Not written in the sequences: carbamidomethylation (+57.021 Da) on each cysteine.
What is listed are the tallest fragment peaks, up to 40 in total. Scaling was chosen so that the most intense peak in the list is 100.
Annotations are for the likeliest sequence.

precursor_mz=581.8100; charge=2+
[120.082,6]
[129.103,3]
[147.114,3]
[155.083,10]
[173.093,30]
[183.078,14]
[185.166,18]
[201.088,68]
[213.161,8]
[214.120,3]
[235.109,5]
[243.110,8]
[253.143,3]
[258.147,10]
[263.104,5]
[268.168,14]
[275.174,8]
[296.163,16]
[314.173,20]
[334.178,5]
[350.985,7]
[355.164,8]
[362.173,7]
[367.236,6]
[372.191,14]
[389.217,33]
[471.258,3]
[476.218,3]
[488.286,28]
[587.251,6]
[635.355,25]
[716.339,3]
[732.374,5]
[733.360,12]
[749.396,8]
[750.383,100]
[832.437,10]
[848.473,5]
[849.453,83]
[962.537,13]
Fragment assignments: 147.114 [y1]; 275.174 [y2]; 389.217 [y3]; 488.286 [y4]; 635.355 [y5]; 750.383 [y6]; 849.453 [y7]; 962.537 [y8]; 201.088 [b2]; 314.173 [b3]; 129.103 [y1-H2O]; 258.147 [y2-NH3]; 372.191 [y3-NH3]; 471.258 [y4-NH3]; 733.360 [y6-NH3]; 183.078 [b2-H2O]; 296.163 [b3-H2O]; 173.093 [a2]; 185.166 [int IV-CO]; 213.161 [int IV]; 214.120 [int VN]; 235.109 [int N(deam)F-CO]; 243.110 [int NQ]; 263.104 [int N(deam)F]; 362.173 [int VN(deam)F]; 476.218 [int N(deam)FVN]; 120.082 [Imm-F]
Rank 1: EAIVN(deam)FVNQK
Probability: 0.90
Modifications: deamidation on N5
Calculated mass: 1161.6030 Da
Matched intensity: 86%
Bond coverage: 8 of 9
Organism: Homo sapiens

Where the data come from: The sample under study is from Homo sapiens. The protease used was trypsin. Fragmentation mode: HCD.